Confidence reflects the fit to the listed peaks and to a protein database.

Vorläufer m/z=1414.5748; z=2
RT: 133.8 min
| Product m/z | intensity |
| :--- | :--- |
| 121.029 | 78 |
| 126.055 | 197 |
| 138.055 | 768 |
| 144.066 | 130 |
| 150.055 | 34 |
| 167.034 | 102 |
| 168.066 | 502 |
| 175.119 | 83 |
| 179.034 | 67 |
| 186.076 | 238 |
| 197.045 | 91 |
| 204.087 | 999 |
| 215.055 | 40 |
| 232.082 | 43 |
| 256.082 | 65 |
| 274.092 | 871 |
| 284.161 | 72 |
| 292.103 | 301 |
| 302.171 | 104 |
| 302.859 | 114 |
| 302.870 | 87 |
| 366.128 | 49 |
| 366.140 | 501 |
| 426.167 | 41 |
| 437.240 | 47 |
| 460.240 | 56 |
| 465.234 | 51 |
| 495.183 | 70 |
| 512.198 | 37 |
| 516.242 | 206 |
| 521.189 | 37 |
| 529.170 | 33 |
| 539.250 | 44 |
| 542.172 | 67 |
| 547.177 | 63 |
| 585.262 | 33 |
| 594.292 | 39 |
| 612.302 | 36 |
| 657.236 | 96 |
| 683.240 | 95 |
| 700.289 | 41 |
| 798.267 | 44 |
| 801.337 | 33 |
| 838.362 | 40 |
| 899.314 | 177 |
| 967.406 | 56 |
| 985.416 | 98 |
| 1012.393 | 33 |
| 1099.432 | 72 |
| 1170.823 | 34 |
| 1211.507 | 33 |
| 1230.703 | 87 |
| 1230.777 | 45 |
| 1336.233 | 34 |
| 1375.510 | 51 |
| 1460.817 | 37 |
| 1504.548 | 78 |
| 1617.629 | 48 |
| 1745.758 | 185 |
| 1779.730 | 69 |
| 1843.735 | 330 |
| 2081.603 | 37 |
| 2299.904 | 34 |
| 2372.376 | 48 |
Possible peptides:
1. TSLYFDEEPELEM[+15.9949]ESLTDS[+79.9663]PEDR | 99%
Calculated mass: 2827.1307 Da
Mass error: +1.5 ppm
Intensity explained: 28%
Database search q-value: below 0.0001
Protein match: Protein piccolo (PCLO, Q9Y6V0)
Position in protein: 1689-1711
Ions assigned:
175.119,y1
284.161,b3-H2O
302.171,b3
426.167,YFD internal
437.240,a4
465.234,b4
516.242,y4
521.189,FDEE internal
539.250,LYFD internal
585.262,y5-H3PO4
594.292,b5-H2O
612.302,b5
683.240,y5
700.289,y6-H3PO4
798.267,y6
801.337,y7-H3PO4
838.362,b7-H2O
899.314,y7
967.406,b8-H2O
985.416,b8
1012.393,y8
1099.432,y9
1211.507,b10
1375.510,y11
1504.548,y12
1617.629,y13
1745.758,y15-H3PO4
1779.730,y15-CH4SO
1843.735,y15
2299.904,y19-CH4SO

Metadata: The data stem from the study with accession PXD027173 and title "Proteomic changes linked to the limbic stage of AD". The sample was taken from Homo sapiens. The sample: material: brain tissue, entorhinal cortex; clinical group: Alzheimer's disease (Braak stage III-IV); extract: Fe(III)-IMAC phosphopeptide enrichment. Digest: trypsin. Instrument: Q Exactive HF; fragmentation: HCD.